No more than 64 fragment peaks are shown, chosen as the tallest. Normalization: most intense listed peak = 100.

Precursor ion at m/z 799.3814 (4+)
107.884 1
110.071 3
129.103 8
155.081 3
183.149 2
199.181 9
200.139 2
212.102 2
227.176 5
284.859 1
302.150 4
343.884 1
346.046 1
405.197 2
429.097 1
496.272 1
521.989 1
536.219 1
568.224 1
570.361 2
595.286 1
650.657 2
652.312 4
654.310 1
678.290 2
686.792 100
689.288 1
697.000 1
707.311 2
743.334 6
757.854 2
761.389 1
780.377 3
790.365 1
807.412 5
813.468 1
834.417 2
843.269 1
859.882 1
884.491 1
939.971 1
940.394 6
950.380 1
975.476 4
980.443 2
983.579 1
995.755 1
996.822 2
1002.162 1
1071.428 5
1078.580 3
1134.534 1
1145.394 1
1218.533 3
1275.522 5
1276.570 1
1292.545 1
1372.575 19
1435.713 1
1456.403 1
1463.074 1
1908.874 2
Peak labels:
595.286 → y5
652.312 → y6 +G
940.394 → y8 +C[+57.0215]Q
1071.428 → y9 +M
536.219 → y9^2
1275.522 → y11 +GF
1372.575 → y12 +P
686.792 → y12^2
743.334 → y13^2 +I
678.290 → y12-NH3^2
707.311 → b6-NH3
834.417 → b7-H2O
790.365 → b13-NH3^2
155.081 → internal PG
199.181 → internal II-CO
227.176 → internal II
302.150 → internal PGF
110.071 → immonium H
Call: [+42.0106]-EKGFGYKGSC[+57.0215]FHRIIPGFMC[+57.0215]QGGDFTR
Reliability: very likely
Modified residues: acetylation on the N-terminus, carbamidomethylation on C10 and carbamidomethylation on C20 | Formula: C142H208N40O39S3 | Monoisotopic mass: 3193.4685 Da | Protein's organism: Homo sapiens

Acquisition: Source species: Homo sapiens. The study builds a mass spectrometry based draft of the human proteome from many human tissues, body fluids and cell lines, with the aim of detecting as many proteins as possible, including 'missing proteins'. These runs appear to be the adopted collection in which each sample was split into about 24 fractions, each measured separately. Fragmentation method: HCD.